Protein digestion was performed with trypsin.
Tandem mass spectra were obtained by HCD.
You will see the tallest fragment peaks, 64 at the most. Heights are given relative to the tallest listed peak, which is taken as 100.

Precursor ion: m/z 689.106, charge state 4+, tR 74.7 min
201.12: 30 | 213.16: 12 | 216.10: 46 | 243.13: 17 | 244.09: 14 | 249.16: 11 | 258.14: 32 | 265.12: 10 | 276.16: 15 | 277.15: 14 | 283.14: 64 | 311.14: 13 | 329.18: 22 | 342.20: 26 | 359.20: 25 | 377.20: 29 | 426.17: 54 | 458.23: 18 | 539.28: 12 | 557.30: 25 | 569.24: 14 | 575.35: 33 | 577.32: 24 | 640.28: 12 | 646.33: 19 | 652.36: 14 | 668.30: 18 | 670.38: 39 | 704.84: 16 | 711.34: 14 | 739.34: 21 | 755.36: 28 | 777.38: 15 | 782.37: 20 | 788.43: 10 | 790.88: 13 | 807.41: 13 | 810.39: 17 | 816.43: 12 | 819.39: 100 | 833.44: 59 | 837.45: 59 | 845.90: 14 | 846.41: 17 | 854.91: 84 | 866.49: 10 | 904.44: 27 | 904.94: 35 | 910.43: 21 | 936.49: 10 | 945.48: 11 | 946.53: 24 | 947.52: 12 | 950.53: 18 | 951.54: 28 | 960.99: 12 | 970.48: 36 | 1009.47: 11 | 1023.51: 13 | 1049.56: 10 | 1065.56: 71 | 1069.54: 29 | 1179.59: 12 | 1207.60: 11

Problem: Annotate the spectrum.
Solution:
276.16 y2
377.20 y3
577.32 y5
807.41 y7
970.48 y8
1069.54 y9
704.84 y12^2
755.36 y13^2
790.88 y14^2
819.39 y15^2
854.91 y16^2
904.44 y17^2
960.99 y18^2
216.10 b2
329.18 b3
458.23 b4
557.30 b5
670.38 b6
833.44 b7
946.53 b8
258.14 y2-H2O
782.37 y14-NH3^2
810.39 y15-H2O^2
845.90 y16-H2O^2
539.28 b5-H2O
652.36 b6-H2O
201.12 int(SL)
213.16 int(VL)
243.13 int(IE)
249.16 int(LY-CO)
265.12 int(YT)
277.15 int(LY)
342.20 int(IEV)
904.94 y17^2 M+1

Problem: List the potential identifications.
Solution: SQIEVLYLVAGATSDHVYTESLTEK
P(correct): 0.99
Alternative assignments: none found